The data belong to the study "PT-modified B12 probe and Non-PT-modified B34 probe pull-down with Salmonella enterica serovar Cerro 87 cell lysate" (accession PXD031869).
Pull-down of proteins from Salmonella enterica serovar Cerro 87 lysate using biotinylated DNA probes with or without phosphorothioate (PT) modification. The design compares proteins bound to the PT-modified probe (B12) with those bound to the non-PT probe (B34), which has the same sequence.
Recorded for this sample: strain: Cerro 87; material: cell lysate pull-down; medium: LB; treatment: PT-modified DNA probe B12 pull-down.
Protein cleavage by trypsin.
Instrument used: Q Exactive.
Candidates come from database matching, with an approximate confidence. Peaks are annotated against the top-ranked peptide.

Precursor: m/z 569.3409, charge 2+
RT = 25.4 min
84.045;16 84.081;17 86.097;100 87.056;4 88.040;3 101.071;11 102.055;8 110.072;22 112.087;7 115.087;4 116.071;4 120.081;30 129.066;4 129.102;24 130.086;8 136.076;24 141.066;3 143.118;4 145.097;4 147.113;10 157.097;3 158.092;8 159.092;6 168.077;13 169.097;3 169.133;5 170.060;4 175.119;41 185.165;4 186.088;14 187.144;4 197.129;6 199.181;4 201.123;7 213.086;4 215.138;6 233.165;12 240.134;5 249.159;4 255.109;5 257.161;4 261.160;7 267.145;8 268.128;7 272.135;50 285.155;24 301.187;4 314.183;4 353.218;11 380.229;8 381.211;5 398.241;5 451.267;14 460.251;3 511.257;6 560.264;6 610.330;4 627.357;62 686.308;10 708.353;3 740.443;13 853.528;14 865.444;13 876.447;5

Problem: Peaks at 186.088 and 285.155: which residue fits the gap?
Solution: Measured gap 99.067 versus residue mass 99.068: a match to valine (V).

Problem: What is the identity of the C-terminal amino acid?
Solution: R, that is, arginine.

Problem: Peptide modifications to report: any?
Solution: No modifications to list.

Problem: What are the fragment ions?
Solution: 175.119 is y1 | 627.357 is y6 | 314.183 is y6^2 | 740.443 is y7 | 853.528 is y8 | 186.088 is b2 | 285.155 is b3 | 398.241 is b4 | 610.330 is y6-17 | 168.077 is b2-18 | 267.145 is b3-18 | 268.128 is b3-17 | 380.229 is b4-18 | 381.211 is b4-17 | 101.071 is a1 | 158.092 is a2 | 257.161 is a3 | 129.102 is internal-GV-28 | 157.097 is internal-GV | 169.097 is internal-PA | 240.134 is internal-PAA | 353.218 is internal-IPAA | 84.045 is imm. Q-17 | 86.097 is imm. L/I | 87.056 is imm. N | 112.087 is imm. R-17

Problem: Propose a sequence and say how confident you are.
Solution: QGVIIPAANVR
Match probability: 0.99
Competing matches: none found

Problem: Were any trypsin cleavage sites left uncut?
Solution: It has none.

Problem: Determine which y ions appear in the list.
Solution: y1, y6, y7 and y8.

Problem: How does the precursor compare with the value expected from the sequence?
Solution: The error is +0.6 ppm relative to the theoretical m/z of 569.3406.

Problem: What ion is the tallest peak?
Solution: m/z: 86.097 | Ion: imm. L/I | Description: the immonium ion of leucine or isoleucine